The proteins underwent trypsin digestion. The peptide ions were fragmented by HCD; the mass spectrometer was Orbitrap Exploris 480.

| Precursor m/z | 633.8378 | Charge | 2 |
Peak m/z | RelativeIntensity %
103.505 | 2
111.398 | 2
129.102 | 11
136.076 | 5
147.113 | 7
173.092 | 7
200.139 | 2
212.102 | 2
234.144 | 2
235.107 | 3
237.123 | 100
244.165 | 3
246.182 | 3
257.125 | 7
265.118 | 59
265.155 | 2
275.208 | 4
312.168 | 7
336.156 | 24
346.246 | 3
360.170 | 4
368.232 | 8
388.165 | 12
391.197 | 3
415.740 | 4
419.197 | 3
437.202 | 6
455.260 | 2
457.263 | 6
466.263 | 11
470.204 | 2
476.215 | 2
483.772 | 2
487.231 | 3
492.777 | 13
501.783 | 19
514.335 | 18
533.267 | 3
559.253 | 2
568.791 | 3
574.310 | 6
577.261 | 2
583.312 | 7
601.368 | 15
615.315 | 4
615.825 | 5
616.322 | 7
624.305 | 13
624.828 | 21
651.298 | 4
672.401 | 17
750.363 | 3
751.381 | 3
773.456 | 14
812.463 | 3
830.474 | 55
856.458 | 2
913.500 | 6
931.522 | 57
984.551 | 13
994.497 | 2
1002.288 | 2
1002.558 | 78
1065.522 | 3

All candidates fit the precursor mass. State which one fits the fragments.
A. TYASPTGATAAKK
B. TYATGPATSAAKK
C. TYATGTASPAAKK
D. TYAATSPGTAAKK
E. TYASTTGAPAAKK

Selected: C, TYATGTASPAAKK. The counts of b and y ions that match are 10 for A, 14 for B, 17 for C, 11 for D and 11 for E.

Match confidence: 99%
Peak annotations: 147.113 (y1); 275.208 (y2); 346.246 (y3); 514.335 (y5); 601.368 (y6); 672.401 (y7); 773.456 (y8); 830.474 (y9); 415.740 (y9++); 931.522 (y10); 466.263 (y10++); 1002.558 (y11); 501.783 (y11++); 583.312 (y12++); 265.118 (b2); 336.156 (b3); 437.202 (b4); 129.102 (y1-H2O); 812.463 (y9-H2O); 457.263 (y10-H2O++); 984.551 (y11-H2O); 492.777 (y11-H2O++); 574.310 (y12-H2O++); 419.197 (b4-H2O); 476.215 (b5-H2O); 577.261 (b6-H2O); 237.123 (a2); 624.828 (parent-H2O++); 173.092 (AT internal); 200.139 (AK internal); 235.107 (YA internal); 368.232 (PAAK internal); 136.076 (imm. Y)